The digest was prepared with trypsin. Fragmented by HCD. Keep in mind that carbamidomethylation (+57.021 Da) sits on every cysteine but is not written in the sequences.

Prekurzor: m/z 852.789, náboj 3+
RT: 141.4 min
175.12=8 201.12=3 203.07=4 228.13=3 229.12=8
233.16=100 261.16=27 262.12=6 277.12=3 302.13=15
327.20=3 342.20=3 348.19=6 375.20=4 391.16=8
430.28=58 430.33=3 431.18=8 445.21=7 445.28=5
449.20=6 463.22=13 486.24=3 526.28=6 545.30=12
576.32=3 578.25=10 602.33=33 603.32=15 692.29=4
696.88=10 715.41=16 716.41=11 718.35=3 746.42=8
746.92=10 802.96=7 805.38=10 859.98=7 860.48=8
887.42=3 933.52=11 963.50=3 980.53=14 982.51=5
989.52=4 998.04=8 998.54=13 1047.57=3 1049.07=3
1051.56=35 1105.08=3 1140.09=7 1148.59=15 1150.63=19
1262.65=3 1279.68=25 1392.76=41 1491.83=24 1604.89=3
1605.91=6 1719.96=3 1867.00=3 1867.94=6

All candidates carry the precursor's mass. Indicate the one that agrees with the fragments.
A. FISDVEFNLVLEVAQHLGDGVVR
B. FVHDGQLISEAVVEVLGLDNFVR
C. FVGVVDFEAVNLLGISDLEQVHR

Result: A, FISDVEFNLVLEVAQHLGDGVVR.

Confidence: 0.99
Labelled peaks: a2 (233.16), y4 (430.28), y13 (1392.76), y10 (1051.56), y6 (602.33), b2 (261.16), y12 (1279.68), y14 (1491.83), y11 (1150.63), y7 (715.41), y21 2+ (1148.59), int. SDV (302.13), y9 (980.53), b4 (463.22), y18 2+ isotope (998.54), y5 (545.30), y17 2+ (933.52), y14 2+ isotope (746.92), y13 2+ (696.88), int. SDVE (431.18), y16 2+ isotope (860.48), int. EFN (391.16), y14 2+ (746.42), y18 2+ (998.04), y1 (175.12), int. VE (229.12), y15 2+ (802.96), y16 2+ (859.98), b4-H2O (445.21), y21-NH3 2+ (1140.09), y10 2+ (526.28), int. FN (262.12), b3 (348.19), int. FNL (375.20), y18-NH3 2+ (989.52), int. SD (203.07), int. NLV (327.20), int. NL (228.13), y15 (1604.89), y12-NH3 (1262.65), int. EF (277.12), y9-NH3 (963.50), int. VLE (342.20), y20 2+ (1105.08), y19 2+ (1047.57), int. IS (201.12)